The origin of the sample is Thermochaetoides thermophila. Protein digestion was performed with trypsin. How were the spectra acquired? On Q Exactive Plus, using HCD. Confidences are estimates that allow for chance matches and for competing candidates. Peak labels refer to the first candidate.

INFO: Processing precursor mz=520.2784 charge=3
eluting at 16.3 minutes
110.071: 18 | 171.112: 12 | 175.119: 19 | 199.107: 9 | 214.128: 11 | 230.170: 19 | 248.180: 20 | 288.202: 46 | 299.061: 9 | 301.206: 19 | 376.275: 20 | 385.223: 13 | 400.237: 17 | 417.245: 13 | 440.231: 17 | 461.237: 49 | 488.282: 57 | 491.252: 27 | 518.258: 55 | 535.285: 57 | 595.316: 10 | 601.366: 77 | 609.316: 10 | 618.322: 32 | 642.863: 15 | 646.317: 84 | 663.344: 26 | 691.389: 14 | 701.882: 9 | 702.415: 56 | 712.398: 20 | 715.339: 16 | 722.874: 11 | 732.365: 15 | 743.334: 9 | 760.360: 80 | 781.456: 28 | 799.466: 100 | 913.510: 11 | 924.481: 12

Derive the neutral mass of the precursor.
1557.813 Da, where the mass equals 3 times (m/z − 1.00728).

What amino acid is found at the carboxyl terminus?
R, arginine.

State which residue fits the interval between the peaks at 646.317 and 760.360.
Observed 114.043, residue mass 114.043, matched to asparagine (N).

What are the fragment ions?
y1 175.119
y2 288.202
y3 417.245
y4 488.282
y5 601.366
y6 702.415
y7 799.466
y7^2 400.237
y8 913.510
b1 301.206
b2 461.237
b3 518.258
b4 646.317
b5 760.360
y7-18 781.456
b5-17 743.334
a4 618.322
a5 732.365
internal PT-28 171.112
internal PT 199.107
tag ion 230.170

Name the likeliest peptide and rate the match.
* [+229.1629]-AC[+57.0215]GQNPTLAEIR, probability 99%

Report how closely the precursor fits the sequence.
The deviation from the calculated m/z of 520.2785 is -0.2 ppm.

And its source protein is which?
Calmodulin (CTHT_0036700, G0S7L0, Chaetomium thermophilum), residues 32 to 43.

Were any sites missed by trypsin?
There are none.